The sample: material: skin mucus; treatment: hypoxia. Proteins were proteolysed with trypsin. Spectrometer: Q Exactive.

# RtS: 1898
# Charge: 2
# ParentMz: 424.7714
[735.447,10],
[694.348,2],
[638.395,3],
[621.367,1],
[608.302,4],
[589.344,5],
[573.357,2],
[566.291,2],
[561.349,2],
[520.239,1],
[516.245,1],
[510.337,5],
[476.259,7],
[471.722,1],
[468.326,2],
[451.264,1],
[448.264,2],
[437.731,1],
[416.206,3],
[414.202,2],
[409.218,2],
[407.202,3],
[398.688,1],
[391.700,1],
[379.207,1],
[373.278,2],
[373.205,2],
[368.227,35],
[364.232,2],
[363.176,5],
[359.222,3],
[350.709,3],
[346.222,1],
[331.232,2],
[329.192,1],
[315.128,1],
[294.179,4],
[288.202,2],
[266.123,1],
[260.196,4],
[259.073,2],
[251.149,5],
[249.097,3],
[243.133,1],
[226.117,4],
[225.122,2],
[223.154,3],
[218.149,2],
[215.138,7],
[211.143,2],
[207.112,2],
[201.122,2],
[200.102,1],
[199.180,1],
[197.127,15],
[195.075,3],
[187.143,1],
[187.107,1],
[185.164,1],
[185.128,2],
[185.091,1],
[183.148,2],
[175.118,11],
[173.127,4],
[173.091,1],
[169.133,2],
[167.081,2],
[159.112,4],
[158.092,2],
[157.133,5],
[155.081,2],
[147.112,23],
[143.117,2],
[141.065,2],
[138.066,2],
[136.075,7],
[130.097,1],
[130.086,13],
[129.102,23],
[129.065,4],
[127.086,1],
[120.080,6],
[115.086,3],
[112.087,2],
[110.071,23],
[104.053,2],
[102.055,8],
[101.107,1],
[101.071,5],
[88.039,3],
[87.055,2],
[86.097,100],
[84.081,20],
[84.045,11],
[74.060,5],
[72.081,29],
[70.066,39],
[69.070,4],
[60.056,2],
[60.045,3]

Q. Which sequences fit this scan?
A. IPQHLLK [99%]

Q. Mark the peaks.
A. 147.112 [y_1] | 260.196 [y_2] | 373.278 [y_3] | 510.337 [y_4] | 638.395 [y_5] | 735.447 [y_6] | 368.227 [y_6^2] | 211.143 [b_2] | 476.259 [b_4] | 589.344 [b_5] | 129.102 [y_1-18] | 130.086 [y_1-17] | 621.367 [y_5-17] | 183.148 [a_2] | 448.264 [a_4] | 561.349 [a_5] | 223.154 [HL-28 internal] | 226.117 [PQ internal] | 251.149 [HL internal] | 266.123 [QH internal] | 363.176 [PQH internal] | 364.232 [HLL internal] | 379.207 [QHL internal] | 70.066 [imm. P] | 84.045 [imm. Q-17] | 84.081 [imm. K-17] | 86.097 [imm. L/I] | 101.071 [imm. Q] | 101.107 [imm. K] | 110.071 [imm. H]